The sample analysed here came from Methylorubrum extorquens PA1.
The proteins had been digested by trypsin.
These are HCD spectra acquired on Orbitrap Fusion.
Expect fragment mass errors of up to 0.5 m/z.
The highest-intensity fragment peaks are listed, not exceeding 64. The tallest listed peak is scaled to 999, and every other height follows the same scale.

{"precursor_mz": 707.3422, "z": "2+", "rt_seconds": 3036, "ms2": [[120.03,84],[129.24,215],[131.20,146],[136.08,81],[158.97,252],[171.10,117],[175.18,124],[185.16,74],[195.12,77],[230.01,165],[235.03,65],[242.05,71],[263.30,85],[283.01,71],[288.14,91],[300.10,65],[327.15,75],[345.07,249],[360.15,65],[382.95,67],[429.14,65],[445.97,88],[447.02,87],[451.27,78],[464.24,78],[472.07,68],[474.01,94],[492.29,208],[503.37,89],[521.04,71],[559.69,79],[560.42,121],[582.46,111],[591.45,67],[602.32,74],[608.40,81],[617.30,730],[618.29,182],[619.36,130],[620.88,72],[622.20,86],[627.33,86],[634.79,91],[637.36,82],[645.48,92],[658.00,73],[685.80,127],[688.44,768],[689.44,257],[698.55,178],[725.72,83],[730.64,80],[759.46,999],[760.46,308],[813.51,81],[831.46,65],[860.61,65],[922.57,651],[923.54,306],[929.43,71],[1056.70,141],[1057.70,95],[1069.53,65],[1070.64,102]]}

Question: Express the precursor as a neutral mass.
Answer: 1412.670 Da; that is (m/z − 1.00728) times 2.

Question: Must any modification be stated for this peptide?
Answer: No modifications to list.

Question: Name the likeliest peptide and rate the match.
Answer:
1) SAADFYAAGGGISAR [very high]

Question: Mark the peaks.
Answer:
175.18,y1
503.37,y5
560.42,y6
617.30,y7
688.44,y8
759.46,y9
922.57,y10
1069.53,y11
158.97,b2
230.01,b3
345.07,b4
492.29,b5
327.15,b4-H2O
637.36,b6-H2O
131.20,a2
464.24,a5
627.33,a6
698.55,precursor-H2O²⁺
120.03,imm F
136.08,imm Y
618.29,y7+i
689.44,y8+i
760.46,y9+i
923.54,y10+i

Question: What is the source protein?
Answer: Cation/acetate symporter ActP (KEC54_14490, A0AAX3W925), residues 61 to 75; it is shared, with other genes numbering 1.

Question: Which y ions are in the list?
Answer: y1, y5, y6, y7, y8, y9, y10 and y11.